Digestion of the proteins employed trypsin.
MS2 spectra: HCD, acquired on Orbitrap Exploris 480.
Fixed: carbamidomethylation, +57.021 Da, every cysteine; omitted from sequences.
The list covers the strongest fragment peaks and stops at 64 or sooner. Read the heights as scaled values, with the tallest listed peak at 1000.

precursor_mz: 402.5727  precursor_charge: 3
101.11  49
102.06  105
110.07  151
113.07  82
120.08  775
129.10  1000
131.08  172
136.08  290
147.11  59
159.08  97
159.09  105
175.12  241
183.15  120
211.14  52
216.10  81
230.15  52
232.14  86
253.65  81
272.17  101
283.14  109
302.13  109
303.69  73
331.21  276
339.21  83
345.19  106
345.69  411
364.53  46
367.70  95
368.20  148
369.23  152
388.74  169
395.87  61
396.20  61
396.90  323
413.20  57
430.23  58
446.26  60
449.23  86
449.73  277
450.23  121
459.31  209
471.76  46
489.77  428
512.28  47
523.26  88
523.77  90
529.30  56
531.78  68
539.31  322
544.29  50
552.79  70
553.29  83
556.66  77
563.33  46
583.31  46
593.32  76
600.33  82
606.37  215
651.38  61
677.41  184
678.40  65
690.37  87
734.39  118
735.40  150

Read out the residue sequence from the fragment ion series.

The precursor sits at m/z 402.5727 with charge 3+, so the neutral mass is 1204.696 Da.

From the C-terminus, the y series, with water plus one proton (19.018) as its origin:
y1 175.12: +156.10 = R
y2 232.14: +57.02 = G
y3 331.21: +99.07 = V
y4 459.31: +128.10 = K
y5 606.37: +147.06 = F
y6 677.41: +71.04 = A
Last y ion to MH+: 528.29 = unidentified residues

We read the b series from the N-terminus, starting from a proton (1.007):
b? 430.23: +429.22 = unidentified residues
b? 529.30: +99.07 = V
b? 600.33: +71.03 = A

From these steps alone: <gap 429.22>VAFKVGR.

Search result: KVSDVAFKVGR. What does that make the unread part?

KVSD accounts for the 429.22 gap (calc. 429.222).
Whole peptide: calculated 1204.693 Da, measured 1204.696.

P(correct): 99%
Peak identities: 175.12 y1 +R, 232.14 y2 +G, 331.21 y3 +V, 459.31 y4 +K, 230.15 y4^2, 606.37 y5 +F, 303.69 y5^2, 677.41 y6 +A, 339.21 y6^2, 388.74 y7^2 +V, 446.26 y8^2 +D, 489.77 y9^2 +S, 539.31 y10^2 +V, 430.23 b4, 529.30 b5 +V, 600.33 b6 +A, 211.14 b2-17, 413.20 b4-17, 583.31 b6-17, 101.11 a1, 396.90 precursor-17^3, 302.13 VSD internal, 120.08 imm(F)